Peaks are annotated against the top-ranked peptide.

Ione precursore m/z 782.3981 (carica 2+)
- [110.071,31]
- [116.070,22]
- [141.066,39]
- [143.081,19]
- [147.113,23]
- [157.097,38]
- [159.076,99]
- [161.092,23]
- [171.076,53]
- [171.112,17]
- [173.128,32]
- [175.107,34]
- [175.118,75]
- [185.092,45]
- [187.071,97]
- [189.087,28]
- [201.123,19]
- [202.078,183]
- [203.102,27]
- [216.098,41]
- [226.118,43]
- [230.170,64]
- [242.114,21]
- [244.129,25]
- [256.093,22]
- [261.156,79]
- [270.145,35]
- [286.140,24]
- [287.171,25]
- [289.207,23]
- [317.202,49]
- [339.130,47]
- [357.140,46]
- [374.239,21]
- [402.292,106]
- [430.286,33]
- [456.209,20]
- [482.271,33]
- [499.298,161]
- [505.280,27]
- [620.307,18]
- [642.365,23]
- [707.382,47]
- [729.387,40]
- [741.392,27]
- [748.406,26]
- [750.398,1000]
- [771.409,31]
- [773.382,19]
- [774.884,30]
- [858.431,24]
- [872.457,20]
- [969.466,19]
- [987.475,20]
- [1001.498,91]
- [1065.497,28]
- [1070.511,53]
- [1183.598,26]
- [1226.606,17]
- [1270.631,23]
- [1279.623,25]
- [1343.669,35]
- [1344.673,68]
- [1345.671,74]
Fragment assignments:
m/z 175.12: y1+
m/z 499.30: y5+
m/z 729.39: y7+
m/z 858.43: y8+
m/z 987.48: y9+
m/z 317.20: b1+
m/z 430.29: b2+
m/z 1065.50: b7+
m/z 482.27: y5-NH3+
m/z 969.47: y9-H2O+
m/z 1070.51: y10-CH4SO+
m/z 1183.60: y11-CH4SO+
m/z 642.37: b4-CH4SO+
m/z 771.41: b5-CH4SO+
m/z 872.46: b6-CH4SO+
m/z 1001.50: b7-CH4SO+
m/z 1226.61: b10-CH4SO+
m/z 289.21: a1+
m/z 402.29: a2+
m/z 750.40: prec-CH4SO++
m/z 230.17: tag ion
Best candidate: [+229.1629]-SIM[+15.9949]EETEPGAVR (almost certain)
Mods: a TMT 6/10/11-plex tag on the N-terminus and oxidation on M3
Chemical formula: C62[13C]4H111N16[15N]O24S
Precursor error: +0.2 ppm
Matched intensity: 53%
Cleavages seen: 7 of 11
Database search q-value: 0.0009
From protein: Ferritin-like domain-containing protein (EU348_22210, A0A411DTP0)
Position in protein: 114-125

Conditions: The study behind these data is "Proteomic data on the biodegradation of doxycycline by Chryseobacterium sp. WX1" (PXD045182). In terms of species, the sample is from Chryseobacterium sp. P567. Sample conditions: strain: WX1; material: cells; time: 24 h; medium: doxycycline degradation medium. Protease used: trypsin. Mass spectrometer Orbitrap Exploris 480, fragmentation HCD.